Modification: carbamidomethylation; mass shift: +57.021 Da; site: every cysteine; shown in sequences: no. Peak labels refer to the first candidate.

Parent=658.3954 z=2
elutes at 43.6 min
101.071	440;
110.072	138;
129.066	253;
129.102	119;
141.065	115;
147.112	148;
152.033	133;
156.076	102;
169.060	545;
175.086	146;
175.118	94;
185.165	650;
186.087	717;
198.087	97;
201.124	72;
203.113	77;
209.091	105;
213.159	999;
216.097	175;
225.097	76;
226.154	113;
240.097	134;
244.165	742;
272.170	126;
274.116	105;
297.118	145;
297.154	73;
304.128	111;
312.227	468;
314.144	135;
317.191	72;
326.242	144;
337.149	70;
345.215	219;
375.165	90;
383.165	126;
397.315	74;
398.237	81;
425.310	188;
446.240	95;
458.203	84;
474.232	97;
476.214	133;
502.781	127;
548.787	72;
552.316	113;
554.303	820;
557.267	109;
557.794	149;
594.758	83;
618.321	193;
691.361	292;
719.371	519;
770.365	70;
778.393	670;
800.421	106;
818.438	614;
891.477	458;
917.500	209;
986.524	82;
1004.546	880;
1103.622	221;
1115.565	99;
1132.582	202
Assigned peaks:
- immonium H, 110.07
- y1, 175.12
- a2, 185.17
- int AN, 186.09
- int LS, 201.12
- b2, 213.16
- int SH, 225.10
- y2, 272.17
- b3, 312.23
- int IVL, 326.24
- a4, 397.32
- b4, 425.31
- y8++, 446.24
- y9++, 502.78
- y10++, 552.32
- y5, 554.30
- y6, 691.36
- y7, 778.39
- y8, 891.48
- y10, 1103.62
Likeliest peptide: VIVLLSHPANPR
Match confidence: confident
Modifications: none
Formula: C60H102N18O15
Calculated mass: 1314.7772 Da
Mass error: -0.7 ppm
Explained intensity: 44%
Bond coverage: 8 of 11
Residues whose order the peaks leave open: V1-I2, P8-N10

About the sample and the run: The proteins were cleaved with trypsin. The instrument in this experiment was Q Exactive HF; ions were fragmented by HCD.